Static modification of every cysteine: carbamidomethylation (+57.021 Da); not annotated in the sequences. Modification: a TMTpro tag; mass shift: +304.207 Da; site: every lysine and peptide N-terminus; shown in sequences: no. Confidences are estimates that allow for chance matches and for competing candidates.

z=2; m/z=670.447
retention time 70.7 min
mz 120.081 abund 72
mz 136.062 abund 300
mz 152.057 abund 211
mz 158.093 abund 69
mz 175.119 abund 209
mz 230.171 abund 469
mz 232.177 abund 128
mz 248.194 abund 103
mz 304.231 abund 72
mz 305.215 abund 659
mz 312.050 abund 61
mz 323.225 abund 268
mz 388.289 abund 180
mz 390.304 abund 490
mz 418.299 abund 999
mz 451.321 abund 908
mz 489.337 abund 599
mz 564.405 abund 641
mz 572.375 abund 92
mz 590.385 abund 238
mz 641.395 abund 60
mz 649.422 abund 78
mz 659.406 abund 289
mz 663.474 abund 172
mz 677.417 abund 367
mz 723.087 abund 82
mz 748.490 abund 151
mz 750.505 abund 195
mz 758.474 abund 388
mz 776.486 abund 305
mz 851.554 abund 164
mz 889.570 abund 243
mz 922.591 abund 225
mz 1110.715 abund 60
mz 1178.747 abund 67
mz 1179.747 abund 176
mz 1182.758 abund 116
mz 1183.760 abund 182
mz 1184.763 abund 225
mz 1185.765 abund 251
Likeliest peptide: LATSVIK, 50%; else LATSVLK, 50%
The I/L forms fit the peaks equally well.
Peak labels (top candidate): 305.215 [whole tag], 390.304 [a(1)], 418.299 [b(1)], 451.321 [y(1)], 489.337 [b(2)], 564.405 [y(2)], 572.375 [b(3)-H2O], 590.385 [b(3)], 649.422 [a(4)], 659.406 [b(4)-H2O], 663.474 [y(3)], 677.417 [b(4)], 748.490 [a(5)], 750.505 [y(4)], 758.474 [b(5)-H2O], 776.486 [b(5)], 851.554 [y(5)], 889.570 [b(6)], 922.591 [y(6)]

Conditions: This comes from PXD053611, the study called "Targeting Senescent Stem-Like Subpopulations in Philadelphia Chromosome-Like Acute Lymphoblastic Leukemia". Organism: Mus musculus. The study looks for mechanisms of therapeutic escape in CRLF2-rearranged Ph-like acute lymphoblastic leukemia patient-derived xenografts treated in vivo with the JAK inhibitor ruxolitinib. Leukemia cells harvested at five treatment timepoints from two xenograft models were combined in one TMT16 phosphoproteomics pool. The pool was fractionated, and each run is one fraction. Recorded for this sample: run type: fraction series; material: leukemia cells from xenograft; health: CRLF2-rearranged Ph-like B-cell acute lymphoblastic leukemia; treatment: ruxolitinib in vivo; extract: TiO2 phosphopeptide enrichment; mixed channels: ruxolitinib 0, 3, 7, 28, 56 days in two xenograft models; fraction: 4. Proteins were digested with trypsin. For these measurements the instrument was Q Exactive HF and fragmentation was done by HCD.